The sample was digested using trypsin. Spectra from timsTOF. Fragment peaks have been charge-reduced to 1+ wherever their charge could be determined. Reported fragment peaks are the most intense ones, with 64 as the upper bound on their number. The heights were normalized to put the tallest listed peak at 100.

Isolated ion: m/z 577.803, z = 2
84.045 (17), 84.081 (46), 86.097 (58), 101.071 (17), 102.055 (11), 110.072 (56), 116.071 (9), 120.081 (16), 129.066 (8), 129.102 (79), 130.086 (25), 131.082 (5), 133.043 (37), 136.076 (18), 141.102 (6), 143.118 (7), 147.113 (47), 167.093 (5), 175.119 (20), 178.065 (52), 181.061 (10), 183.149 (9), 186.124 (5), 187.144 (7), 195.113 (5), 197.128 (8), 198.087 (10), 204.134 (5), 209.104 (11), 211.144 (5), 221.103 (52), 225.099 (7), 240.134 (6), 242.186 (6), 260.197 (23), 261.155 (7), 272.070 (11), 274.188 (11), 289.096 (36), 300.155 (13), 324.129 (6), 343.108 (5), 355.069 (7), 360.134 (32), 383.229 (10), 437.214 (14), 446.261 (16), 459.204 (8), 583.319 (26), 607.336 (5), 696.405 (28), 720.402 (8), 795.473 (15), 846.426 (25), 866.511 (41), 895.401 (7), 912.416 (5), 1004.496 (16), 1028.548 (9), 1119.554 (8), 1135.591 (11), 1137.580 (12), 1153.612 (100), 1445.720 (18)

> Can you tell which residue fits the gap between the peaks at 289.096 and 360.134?
For a gap of 71.038, the match is alanine (A), with residue mass 71.037.

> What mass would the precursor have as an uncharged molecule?
It is 1153.591 Da, since (m/z − 1.00728) × 2 gives that value.

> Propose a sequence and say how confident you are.
C(cam)QAVLHGEIK
How sure: 0.99

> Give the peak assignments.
{"y1+": 147.113, "y2+": 260.197, "y4+": 446.261, "y5+": 583.319, "y6+": 696.405, "y7+": 795.473, "y8+": 866.511, "b2+": 289.096, "b3+": 360.134, "b4+": 459.204, "b8+": 895.401, "y1-H2O+": 129.102, "y1-NH3+": 130.086, "y2-H2O+": 242.186, "b2-NH3+": 272.070, "b3-NH3+": 343.108, "a1+": 133.043, "int GEI": 300.155, "int HGE": 324.129, "int LHGE": 437.214, "E-H2O immonium": 84.045, "K-NH3 immonium": 84.081, "L/I immonium": 86.097, "Q immonium": 101.071, "E immonium": 102.055, "H immonium": 110.072}

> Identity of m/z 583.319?
The ion at m/z 583.319 is y5+, corresponding to the last 5 residues (HGEIK), charge 1+.

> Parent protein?
Protein disulfide-isomerase A2 (Pdia2, D3Z6P0), residues 367 to 376.

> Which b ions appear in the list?
b2, b3, b4 and b8.